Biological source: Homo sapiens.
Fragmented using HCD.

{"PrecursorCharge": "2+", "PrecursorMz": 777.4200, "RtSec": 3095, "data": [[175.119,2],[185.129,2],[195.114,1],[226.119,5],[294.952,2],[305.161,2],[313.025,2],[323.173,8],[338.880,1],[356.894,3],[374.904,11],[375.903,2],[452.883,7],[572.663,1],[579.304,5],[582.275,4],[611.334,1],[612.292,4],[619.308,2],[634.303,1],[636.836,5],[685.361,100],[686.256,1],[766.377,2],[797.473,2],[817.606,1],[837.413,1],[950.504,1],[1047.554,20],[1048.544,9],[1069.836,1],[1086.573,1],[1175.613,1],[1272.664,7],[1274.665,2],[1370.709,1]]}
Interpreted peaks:
175.119 y1
619.308 y5
766.377 y6
837.413 y7
950.504 y8
1047.554 y9
1175.613 y10
1272.664 y11
636.836 y11²⁺
685.361 y12²⁺
185.129 b2
579.304 y10-H2O²⁺
195.114 PP internal
226.119 PQ internal
323.173 PPQ internal
Match: ALPPQPLAFSEVER
Match probability: 0.90
Modified residues: none | Formula: C71H112N18O21 | Theoretical neutral mass: 1552.8249 Da | Cleavages seen: 9 of 13 | Protein match: Single-strand DNA endonuclease ASTE1 (ASTE1, Q2TB18) | Position in protein: 394-407